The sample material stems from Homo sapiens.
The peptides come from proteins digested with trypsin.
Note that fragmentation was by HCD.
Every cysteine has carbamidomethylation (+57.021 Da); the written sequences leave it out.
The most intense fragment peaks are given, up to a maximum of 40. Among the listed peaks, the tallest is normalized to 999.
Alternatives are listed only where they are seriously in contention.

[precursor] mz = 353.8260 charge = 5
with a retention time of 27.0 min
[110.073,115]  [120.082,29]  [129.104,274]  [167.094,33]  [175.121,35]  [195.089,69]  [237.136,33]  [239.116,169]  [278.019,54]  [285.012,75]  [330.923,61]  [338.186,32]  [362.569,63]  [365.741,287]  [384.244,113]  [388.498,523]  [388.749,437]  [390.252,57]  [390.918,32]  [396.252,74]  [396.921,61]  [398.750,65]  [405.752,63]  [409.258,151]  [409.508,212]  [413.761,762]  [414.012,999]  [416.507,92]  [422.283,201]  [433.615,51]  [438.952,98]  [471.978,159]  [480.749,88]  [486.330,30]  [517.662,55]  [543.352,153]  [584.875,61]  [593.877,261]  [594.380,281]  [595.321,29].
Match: LTHVKTGGKISLRKAR
Assignment confidence: very high
Modified residues: none | Formula: C77H141N27O20 | Calculated mass: 1764.0846 Da | Error: +5.1 ppm | Explained intensity: 30% | Species: Homo sapiens | Observed mass: 1764.094 Da | Residues whose order the peaks leave open: L1-T2, S11-A15
Fragment assignments: 110.07 = imm H, 175.12 = y1+, 338.19 = int THV, 362.57 = y10+++, 365.74 = y6++, 396.25 = y11+++, 422.28 = y7++, 438.95 = y12+++, 471.98 = y13+++, 486.33 = y8++, 517.66 = y14+++, 543.35 = y10++, 584.88 = y11-H2O++, 593.88 = y11++, 594.38 = y11++ M+1